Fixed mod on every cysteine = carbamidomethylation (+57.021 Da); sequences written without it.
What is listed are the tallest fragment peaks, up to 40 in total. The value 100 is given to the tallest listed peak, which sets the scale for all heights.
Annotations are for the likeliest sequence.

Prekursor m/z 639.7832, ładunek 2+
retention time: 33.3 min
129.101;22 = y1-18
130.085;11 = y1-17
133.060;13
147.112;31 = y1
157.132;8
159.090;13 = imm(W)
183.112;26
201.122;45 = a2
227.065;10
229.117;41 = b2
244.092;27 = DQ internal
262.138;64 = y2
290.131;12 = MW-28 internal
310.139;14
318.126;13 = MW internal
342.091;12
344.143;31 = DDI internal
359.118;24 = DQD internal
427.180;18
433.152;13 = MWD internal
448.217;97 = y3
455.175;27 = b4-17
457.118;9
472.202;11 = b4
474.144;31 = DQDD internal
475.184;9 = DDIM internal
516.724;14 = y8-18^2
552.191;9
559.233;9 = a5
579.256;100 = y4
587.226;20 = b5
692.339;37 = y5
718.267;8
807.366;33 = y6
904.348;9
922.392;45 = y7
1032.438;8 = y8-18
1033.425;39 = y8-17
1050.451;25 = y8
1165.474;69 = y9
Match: IDQDDIMWDK
Match probability: 0.99
Other possibilities: none found
PTMs: none
Molecular formula: C55H83N13O20S
Calculated mass: 1277.5598 Da
Explained intensity: 87%
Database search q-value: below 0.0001
Organism: Flavobacterium johnsoniae

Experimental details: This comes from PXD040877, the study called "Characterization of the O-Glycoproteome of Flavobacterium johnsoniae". In terms of species, the sample is from Flavobacterium johnsoniae UW101. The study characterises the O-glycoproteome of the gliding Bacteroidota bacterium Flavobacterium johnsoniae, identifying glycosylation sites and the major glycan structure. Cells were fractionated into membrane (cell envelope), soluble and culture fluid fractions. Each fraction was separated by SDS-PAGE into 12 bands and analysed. Experimental condition: strain: UW101; material: soluble fraction; extract: SDS-PAGE gel bands, trypsin digest. The digestion used trypsin. The instrument was Orbitrap Fusion Lumos.